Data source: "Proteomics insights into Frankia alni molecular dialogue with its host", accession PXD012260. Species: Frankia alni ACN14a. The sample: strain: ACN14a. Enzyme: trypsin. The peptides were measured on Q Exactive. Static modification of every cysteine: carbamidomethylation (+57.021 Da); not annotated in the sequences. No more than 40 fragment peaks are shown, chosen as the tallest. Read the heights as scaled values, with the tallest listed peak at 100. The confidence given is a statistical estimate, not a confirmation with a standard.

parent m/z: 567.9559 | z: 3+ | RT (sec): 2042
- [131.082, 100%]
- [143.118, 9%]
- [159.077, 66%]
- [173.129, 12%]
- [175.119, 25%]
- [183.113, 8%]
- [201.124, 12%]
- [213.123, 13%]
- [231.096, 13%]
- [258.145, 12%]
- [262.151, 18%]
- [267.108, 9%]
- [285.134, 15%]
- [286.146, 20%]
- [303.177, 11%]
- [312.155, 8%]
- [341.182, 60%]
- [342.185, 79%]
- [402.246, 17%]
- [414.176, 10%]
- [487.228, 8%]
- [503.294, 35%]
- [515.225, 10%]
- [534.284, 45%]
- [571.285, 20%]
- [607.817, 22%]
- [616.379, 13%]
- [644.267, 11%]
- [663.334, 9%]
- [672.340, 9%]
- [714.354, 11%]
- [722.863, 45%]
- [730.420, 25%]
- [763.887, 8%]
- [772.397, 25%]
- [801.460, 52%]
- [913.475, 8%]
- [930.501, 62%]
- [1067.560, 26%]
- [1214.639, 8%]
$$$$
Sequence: SAVTEFHEANLTVQR
Match confidence: very high, 99%
Mods: none
Elemental formula: C73H116N22O25
Monoisotopic mass: 1700.8482 Da
Mass error: -1.4 ppm
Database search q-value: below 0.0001
Identified fragments:
  175.119 y1+
  303.177 y2+
  402.246 y3+
  503.294 y4+
  616.379 y5+
  730.420 y6+
  801.460 y7+
  930.501 y8+
  1067.560 y9+
  534.284 y9++
  1214.639 y10+
  607.817 y10++
  672.340 y11++
  722.863 y12++
  772.397 y13++
  159.077 b2+
  258.145 b3+
  913.475 y8-NH3+
  663.334 y11-H2O++
  714.354 y12-NH3++
  763.887 y13-NH3++
  341.182 b4-H2O+
  131.082 a2+
  173.129 int. VT-CO
  183.113 int. VT-H2O
  201.124 int. VT
  231.096 int. TE
  267.108 int. HE
  285.134 int. FH
  414.176 int. EFH
  515.225 int. TEFH